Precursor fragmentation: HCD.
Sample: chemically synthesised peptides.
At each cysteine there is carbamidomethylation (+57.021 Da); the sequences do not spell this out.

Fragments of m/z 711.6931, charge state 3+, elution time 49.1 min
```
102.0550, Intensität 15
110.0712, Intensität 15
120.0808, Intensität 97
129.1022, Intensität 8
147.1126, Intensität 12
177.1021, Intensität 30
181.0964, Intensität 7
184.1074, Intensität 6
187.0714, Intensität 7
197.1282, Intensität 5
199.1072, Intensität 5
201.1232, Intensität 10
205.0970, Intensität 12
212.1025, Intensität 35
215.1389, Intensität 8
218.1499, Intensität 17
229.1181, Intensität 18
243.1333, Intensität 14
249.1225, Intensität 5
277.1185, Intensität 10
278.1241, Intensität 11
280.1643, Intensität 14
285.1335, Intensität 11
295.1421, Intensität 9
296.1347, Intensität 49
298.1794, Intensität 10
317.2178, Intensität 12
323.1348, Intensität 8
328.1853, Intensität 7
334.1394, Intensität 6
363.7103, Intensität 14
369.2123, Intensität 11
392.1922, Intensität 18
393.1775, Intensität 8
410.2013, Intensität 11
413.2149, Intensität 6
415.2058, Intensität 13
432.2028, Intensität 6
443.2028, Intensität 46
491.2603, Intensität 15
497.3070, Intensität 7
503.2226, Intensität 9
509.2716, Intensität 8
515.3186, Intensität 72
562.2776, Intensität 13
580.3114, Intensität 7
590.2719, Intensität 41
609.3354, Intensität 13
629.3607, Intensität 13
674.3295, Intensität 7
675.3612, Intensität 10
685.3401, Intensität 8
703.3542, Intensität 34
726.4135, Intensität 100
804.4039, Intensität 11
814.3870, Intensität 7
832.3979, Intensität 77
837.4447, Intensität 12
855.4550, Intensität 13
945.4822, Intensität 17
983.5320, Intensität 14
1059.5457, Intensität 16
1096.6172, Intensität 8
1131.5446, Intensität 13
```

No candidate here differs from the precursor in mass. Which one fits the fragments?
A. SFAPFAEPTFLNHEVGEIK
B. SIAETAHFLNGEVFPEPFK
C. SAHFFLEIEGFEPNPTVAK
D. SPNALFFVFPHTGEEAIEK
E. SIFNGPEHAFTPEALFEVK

The answer is C, SAHFFLEIEGFEPNPTVAK. The b and y ions that match come to 1 for A, 3 for B, 16 for C, 1 for D and 2 for E.

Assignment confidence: firm, 99%
Ion assignments: 102.0550 -> immonium E, 110.0712 -> immonium H, 120.0808 -> immonium F, 129.1022 -> y1-H2O, 147.1126 -> y1, 177.1021 -> int GF-CO, 181.0964 -> int PT-H2O, 184.1074 -> int PN-CO, 187.0714 -> int EG, 199.1072 -> int PT, 201.1232 -> y2-NH3, 205.0970 -> int GF, 212.1025 -> int PN, 215.1389 -> int LE-CO, 218.1499 -> y2, 243.1333 -> int LE, 249.1225 -> int FE-CO, 277.1185 -> int FE, 278.1241 -> b3-H2O, 285.1335 -> int HF, 295.1421 -> int FF, 296.1347 -> b3, 317.2178 -> y3, 334.1394 -> int EGF, 363.7103 -> y7²⁺, 369.2123 -> int PTVA, 410.2013 -> int PNPT, 415.2058 -> a4, 432.2028 -> int HFF, 443.2028 -> b4, 497.3070 -> y5-H2O, 509.2716 -> int PNPTV, 515.3186 -> y5, 562.2776 -> a5, 580.3114 -> int PNPTVA, 590.2719 -> b5, 629.3607 -> y6, 675.3612 -> a6, 685.3401 -> b6-H2O, 703.3542 -> b6, 726.4135 -> y7, 804.4039 -> a7, 814.3870 -> b7-H2O, 832.3979 -> b7, 837.4447 -> y8-H2O, 855.4550 -> y8, 945.4822 -> b8, 1059.5457 -> y10, 1131.5446 -> b10